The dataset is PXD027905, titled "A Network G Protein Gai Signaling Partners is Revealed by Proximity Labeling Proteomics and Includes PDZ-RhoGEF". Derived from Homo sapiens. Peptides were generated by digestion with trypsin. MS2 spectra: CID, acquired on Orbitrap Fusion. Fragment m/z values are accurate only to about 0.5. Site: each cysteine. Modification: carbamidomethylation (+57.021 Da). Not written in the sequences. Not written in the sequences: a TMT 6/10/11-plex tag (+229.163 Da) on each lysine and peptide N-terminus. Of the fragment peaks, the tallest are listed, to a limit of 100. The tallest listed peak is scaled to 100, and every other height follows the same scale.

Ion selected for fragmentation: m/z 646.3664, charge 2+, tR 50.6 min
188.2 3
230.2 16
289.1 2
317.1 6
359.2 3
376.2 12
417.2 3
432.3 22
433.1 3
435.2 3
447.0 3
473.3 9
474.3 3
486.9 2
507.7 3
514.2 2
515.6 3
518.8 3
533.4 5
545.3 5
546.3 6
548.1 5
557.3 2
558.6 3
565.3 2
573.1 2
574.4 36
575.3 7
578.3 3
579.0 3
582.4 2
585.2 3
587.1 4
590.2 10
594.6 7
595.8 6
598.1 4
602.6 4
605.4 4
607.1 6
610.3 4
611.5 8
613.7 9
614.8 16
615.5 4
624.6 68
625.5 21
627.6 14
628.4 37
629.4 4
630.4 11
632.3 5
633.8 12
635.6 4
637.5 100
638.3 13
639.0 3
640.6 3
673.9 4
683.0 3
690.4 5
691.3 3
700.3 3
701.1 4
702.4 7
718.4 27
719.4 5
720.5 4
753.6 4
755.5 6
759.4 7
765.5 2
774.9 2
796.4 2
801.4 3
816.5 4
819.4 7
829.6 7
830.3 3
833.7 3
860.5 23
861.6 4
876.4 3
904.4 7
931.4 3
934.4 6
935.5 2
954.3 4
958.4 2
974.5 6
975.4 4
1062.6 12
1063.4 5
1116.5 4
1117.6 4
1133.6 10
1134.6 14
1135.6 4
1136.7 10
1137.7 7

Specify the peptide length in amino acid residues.
8 amino acid residues.

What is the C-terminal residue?
Lysine [K].

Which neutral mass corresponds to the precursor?
Using (m/z − 1.00728) × 2, the mass is 1290.718 Da.

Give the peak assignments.
359.2: y1-NH3, 376.2: y1, 432.3: b2, 433.1: b2 13C, 533.4: b3, 557.3: y3-NH3, 574.4: y3, 575.3: y3 13C, 590.2: b4, 637.5: precursor-H2O++, 700.3: b5-H2O, 702.4: y4, 718.4: b5, 719.4: b5 13C, 759.4: y5, 860.5: y6, 861.6: y6 13C

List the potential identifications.
1. SDTGQPTK (0.99)